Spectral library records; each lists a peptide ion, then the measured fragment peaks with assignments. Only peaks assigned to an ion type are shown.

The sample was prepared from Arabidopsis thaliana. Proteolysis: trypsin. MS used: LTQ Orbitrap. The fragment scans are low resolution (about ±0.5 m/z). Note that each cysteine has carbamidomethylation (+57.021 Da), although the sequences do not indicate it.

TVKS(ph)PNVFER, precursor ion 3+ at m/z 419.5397
m/z: 173.2; Int: 10 a2
m/z: 201.0; Int: 7 b2
m/z: 354.4; Int: 3 b6(2+)
m/z: 403.8; Int: 3 b7(2+)
m/z: 451.3; Int: 5 y3
m/z: 452.4; Int: 1 y3 iso1
m/z: 479.9; Int: 8 y8-H3PO4(2+)
m/z: 520.2; Int: 8 y8-NH3(2+) or y8-H2O(2+)
m/z: 528.9; Int: 100 y8(2+)
m/z: 550.4; Int: 3 y4
m/z: 578.4; Int: 5 y9(2+)
Match probability: 99%

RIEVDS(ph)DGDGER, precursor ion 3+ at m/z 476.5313
m/z: 361.2; Int: 9 y3
m/z: 427.7; Int: 3 b8-H3PO4(2+)
m/z: 444.0; Int: 100 precursor-H3PO4(3+)
m/z: 533.4; Int: 2 y5
m/z: 534.3; Int: 6 b9(2+)
m/z: 613.3; Int: 2 b5
Match probability: 99%

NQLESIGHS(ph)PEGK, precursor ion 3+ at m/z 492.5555
m/z: 204.2; Int: 2 y2
m/z: 226.1; Int: 6 b2-NH3
m/z: 243.2; Int: 8 b2
m/z: 356.3; Int: 4 b3
m/z: 396.4; Int: 7 y7(2+)
m/z: 430.3; Int: 3 y4
m/z: 452.9; Int: 2 y8(2+)
m/z: 467.5; Int: 13 b4-H2O
m/z: 551.8; Int: 12 y10-H2O(2+)
m/z: 560.9; Int: 14 y10(2+)
m/z: 568.3; Int: 4 y11-H3PO4(2+)
m/z: 617.5; Int: 100 y11(2+)
m/z: 637.1; Int: 3 b11(2+)
Match probability: 98%

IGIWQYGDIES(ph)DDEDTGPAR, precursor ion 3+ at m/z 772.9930
m/z: 343.3; Int: 15 y3
m/z: 400.4; Int: 37 y4
m/z: 470.2; Int: 14 b4
m/z: 501.3; Int: 25 y5
m/z: 502.4; Int: 4 y5 iso1
m/z: 562.7; Int: 9 y10-H2O(2+)
m/z: 571.7; Int: 5 y10(2+)
m/z: 581.3; Int: 4 b5-NH3
m/z: 598.3; Int: 37 b5
m/z: 616.4; Int: 31 y6
m/z: 617.5; Int: 4 y6 iso1
m/z: 636.4; Int: 10 y11(2+)
m/z: 683.9; Int: 6 y12-H2O(2+)
m/z: 692.8; Int: 6 y12(2+)
m/z: 727.4; Int: 10 y7-H2O
m/z: 728.4; Int: 13 y7-NH3
m/z: 737.8; Int: 4 b13-H3PO4(2+)
m/z: 740.4; Int: 100 precursor-H3PO4(3+)
m/z: 744.3; Int: 10 b6-NH3
m/z: 745.4; Int: 11 y7
m/z: 746.5; Int: 6 y7 iso1
m/z: 761.2; Int: 43 b6
m/z: 802.6; Int: 15 b14-H3PO4(2+)
m/z: 851.5; Int: 52 b14(2+)
m/z: 860.5; Int: 45 y8 or y15(2+)
m/z: 915.6; Int: 12 b8-H2O or y16-H2O(2+)
m/z: 924.2; Int: 9 y16(2+)
m/z: 933.3; Int: 10 b8
m/z: 959.6; Int: 80 b16(2+)
m/z: 975.3; Int: 5 y9
m/z: 979.0; Int: 34 b17-H2O(2+)
m/z: 988.1; Int: 12 b17(2+)
m/z: 1008.6; Int: 16 y17-H2O(2+)
m/z: 1046.4; Int: 17 b9
m/z: 1047.4; Int: 6 b9 iso1
m/z: 1063.4; Int: 10 b19-H2O(2+) or b19-NH3(2+)
m/z: 1071.9; Int: 15 b19(2+)
m/z: 1175.4; Int: 18 b10
Match probability: 99%